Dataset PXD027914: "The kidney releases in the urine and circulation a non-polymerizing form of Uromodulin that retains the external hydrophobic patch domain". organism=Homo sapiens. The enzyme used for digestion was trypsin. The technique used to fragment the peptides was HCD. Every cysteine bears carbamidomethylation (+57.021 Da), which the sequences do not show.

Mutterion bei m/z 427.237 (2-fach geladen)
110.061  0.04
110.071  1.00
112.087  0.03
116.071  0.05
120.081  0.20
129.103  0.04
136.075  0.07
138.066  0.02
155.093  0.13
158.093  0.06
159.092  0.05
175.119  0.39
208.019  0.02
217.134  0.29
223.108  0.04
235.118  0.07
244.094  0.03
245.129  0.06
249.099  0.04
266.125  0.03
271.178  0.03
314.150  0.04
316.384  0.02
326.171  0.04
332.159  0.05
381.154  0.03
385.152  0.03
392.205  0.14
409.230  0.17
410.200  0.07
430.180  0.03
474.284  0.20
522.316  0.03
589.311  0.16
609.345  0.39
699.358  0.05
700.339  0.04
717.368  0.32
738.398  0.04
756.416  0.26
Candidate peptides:
* PFSLPHR, very high
Elemental formula: C40H60N12O9
Share of listed intensity explained: 67%
Bond coverage: 5 of 6
Species: Homo sapiens
Neutral mass: 852.459 Da
Assigned peaks:
y1	175.119
y3	409.230
y4	522.316
y5	609.345
y6	756.416
b2	245.129
b3	332.159
y1-NH3	158.093
y3-NH3	392.205
y6-H2O	738.398
b3-H2O	314.150
a2	217.134
internal PH	235.118
imm H	110.071
imm R-NH3	112.087
imm F	120.081